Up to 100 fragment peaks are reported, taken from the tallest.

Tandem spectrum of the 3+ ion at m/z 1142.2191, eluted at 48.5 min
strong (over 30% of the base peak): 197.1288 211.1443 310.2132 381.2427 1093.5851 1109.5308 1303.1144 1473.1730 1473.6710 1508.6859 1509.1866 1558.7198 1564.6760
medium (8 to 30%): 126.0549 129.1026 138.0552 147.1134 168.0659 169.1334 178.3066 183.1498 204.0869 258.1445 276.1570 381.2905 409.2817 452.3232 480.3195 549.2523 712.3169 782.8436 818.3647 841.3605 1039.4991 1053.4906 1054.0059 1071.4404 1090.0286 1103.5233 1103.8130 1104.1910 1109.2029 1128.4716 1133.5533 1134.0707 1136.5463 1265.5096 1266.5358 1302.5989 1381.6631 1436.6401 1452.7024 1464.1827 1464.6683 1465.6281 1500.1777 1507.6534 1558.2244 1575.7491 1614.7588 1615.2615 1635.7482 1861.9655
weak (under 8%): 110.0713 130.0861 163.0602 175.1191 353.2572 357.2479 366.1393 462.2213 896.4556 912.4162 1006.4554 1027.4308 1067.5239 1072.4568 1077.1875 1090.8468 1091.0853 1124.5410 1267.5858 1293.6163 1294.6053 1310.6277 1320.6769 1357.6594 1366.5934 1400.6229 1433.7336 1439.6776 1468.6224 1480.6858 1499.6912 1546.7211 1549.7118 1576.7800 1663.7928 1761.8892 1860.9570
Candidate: VPLVAPEDLRDDIIENAPTTHTE[Carbamidomethyl]EYSGEEK (prob. 0.80); alternatively VPLVAPEDLRDDIIENAPTTH[Carbamidomethyl]TEEYSGEEK (prob. 0.05)
From protein: Protein arginine N-methyltransferase 5 (PRMT5, O14744) | Position in protein: 155-184 | Protein's organism: Homo sapiens | Observed mass: 3423.635 Da
Peaks accounted for, taking the likeliest candidate:
immonium H: 110.0713
y1-H2O: 129.1026
y1-NH3: 130.0861
y1: 147.1134
a2: 169.1334
b2: 197.1288
y2-H2O: 258.1445
y2: 276.1570
b3: 310.2132
b4: 409.2817
a5: 452.3232
y4: 462.2213
b5: 480.3195
y5: 549.2523
y6: 712.3169
y13++: 782.8436
y14++: 818.3647
y7: 841.3605
y8: 1027.4308
y29+++: 1109.2029
y29+++ iso1: 1109.5308
y9: 1128.4716
precursor-NH3+++: 1136.5463
y22-H2O++: 1293.6163
y22++: 1302.5989
b12: 1320.6769
y25-NH3++: 1464.6683
y25++: 1473.1730
y25++ iso1: 1473.6710
y26-H2O++: 1499.6912
y26-NH3++: 1500.1777
y26++: 1508.6859
y26++ iso1: 1509.1866
y27-NH3++: 1549.7118
y27++: 1558.2244
y27++ iso1: 1558.7198
y13: 1564.6760
y28++: 1614.7588
y28++ iso1: 1615.2615
b17: 1860.9570
b17 iso1: 1861.9655

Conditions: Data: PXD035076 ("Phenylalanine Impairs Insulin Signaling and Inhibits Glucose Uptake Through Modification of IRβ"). Material from Homo sapiens was analysed. The study asks whether phenylalanine impairs insulin signalling by modifying the insulin receptor. FLAG-tagged insulin receptor was expressed in HepG2 cells grown without or with methyl-phenylalanine, immunoprecipitated and analysed by LC-MS/MS to detect phenylalanylation of lysine 1057/1079 of the receptor beta chain. Sample details: strain: HepG2; material: cells; genotype: ectopic expression of FLAG-tagged insulin receptor; extract: anti-FLAG immunoprecipitation of insulin receptor, on-bead trypsin digest. Proteolysis: trypsin. How were the spectra acquired? On Orbitrap Fusion Lumos, using HCD.